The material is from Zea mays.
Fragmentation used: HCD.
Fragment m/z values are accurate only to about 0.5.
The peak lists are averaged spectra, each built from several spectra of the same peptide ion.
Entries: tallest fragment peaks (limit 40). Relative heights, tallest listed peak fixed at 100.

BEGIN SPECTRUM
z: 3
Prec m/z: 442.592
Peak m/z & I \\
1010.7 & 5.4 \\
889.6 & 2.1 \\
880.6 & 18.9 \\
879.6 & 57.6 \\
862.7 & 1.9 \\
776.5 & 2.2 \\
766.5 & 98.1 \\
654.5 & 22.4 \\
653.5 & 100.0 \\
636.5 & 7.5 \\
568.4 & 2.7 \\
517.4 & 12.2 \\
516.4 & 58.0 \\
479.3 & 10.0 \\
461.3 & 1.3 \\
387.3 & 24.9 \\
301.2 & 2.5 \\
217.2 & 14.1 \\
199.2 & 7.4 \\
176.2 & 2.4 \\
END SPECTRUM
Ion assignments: {"387.3": "y(3)", "516.4": "y(4)", "517.4": "y(4) 13C", "636.5": "y(5)-NH3", "653.5": "y(5)", "654.5": "y(5) 13C", "766.5": "y(6)", "879.6": "y(7)", "880.6": "y(7) 13C", "1010.7": "y(8)"}
Top candidate: TITMILHEVLR (confident)